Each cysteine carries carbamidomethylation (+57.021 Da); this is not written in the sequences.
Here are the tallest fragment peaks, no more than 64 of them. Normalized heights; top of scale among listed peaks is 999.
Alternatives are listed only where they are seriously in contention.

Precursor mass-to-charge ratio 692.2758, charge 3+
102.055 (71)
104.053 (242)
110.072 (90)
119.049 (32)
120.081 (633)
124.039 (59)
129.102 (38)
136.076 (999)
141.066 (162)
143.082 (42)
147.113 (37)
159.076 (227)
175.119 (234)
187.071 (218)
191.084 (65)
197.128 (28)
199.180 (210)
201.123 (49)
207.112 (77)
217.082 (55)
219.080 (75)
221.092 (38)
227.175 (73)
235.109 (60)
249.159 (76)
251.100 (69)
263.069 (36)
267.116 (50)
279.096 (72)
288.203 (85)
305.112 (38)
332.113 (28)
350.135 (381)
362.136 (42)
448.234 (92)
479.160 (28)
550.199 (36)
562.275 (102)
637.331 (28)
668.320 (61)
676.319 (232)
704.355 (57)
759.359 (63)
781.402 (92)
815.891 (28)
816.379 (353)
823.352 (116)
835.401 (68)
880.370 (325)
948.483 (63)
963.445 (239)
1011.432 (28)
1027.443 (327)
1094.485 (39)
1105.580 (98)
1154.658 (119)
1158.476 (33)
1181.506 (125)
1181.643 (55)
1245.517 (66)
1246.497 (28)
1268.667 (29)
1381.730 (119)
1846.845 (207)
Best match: GEYADYMSMFGM[Oxidation]NNCIR, probability 0.99
Modified residues: oxidation on M12
Elemental formula: C86H127N23O29S4
Precursor error: +0.1 ppm
Stretches of unproven order: G1-E2, A4-M7
Peak labels: 102.06 imm(E); 104.05 imm(M); 120.08 imm(F); 136.08 imm(Y); 159.08 a2; 175.12 y1; 187.07 b2; 191.08 int(MS-CO); 207.11 int(YA-CO); 219.08 int(MS); 235.11 int(YA); 251.10 int(DY-CO); 279.10 int(DY); 288.20 y2; 350.14 b3; 448.23 y3; 562.28 y4; 676.32 y5; 759.36 y6-CH4SO; 816.38 y7-CH4SO; 823.35 y6; 880.37 y7; 963.45 y8-CH4SO; 1027.44 y8; 1094.49 y9-CH4SO; 1158.48 y9; 1245.52 y10

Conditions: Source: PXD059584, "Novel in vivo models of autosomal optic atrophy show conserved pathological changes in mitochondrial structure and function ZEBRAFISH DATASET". Origin (species): Danio rerio. Sample details: material: larval heads. Proteolysis: trypsin. The mass spectrometer was Q Exactive. Where isotope peaks gave a fragment's charge, it was converted to its singly charged m/z.